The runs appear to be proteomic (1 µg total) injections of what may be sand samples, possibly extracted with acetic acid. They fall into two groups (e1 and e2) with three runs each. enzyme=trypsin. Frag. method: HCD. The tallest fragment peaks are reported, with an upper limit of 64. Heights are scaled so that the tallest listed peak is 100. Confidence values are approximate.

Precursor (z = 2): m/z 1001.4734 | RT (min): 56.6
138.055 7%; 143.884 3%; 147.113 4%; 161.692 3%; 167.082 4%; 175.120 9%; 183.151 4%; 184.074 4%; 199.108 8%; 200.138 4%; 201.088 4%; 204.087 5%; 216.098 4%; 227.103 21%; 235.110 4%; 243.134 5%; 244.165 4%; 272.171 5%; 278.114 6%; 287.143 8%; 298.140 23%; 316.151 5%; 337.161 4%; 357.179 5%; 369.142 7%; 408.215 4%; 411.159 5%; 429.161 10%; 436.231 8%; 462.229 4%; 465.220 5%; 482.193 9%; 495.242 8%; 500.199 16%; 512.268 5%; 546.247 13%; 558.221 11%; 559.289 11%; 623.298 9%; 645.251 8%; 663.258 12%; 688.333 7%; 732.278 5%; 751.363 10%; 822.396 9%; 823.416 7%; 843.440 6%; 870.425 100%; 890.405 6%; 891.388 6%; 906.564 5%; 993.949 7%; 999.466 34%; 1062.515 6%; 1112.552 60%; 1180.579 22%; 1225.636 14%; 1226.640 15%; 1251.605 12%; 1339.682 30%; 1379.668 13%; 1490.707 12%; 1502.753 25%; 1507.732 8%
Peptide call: DSPEAYNILEPNLGGC(cam)PR (firm, 99%)
Modifications: carbamidomethylation on C16
Formula: C85H132N24O30S
Theoretical neutral mass: 2000.9262 Da
Precursor error: +3.0 ppm
Intensity explained: 61%
Cleavages seen: 10 of 17
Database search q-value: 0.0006
Observed mass: 2000.932 Da
Order not shown by the fragments: D1-E4, P11-L13, G14-C16
Matched peaks: 175.120 is y1 | 272.171 is y2 | 546.247 is y5 | 870.425 is y8 | 999.466 is y9 | 1112.552 is y10 | 1225.636 is y11 | 1339.682 is y12 | 1502.753 is y13 | 429.161 is b4 | 500.199 is b5 | 663.258 is b6 | 482.193 is b5-H2O | 645.251 is b6-H2O | 199.108 is int PE-CO | 201.088 is int EA | 227.103 is int PE | 235.110 is int AY | 243.134 is int LE | 278.114 is int YN | 298.140 is int PEA | 688.333 is int PEAYNI | 1226.640 is y11 iso1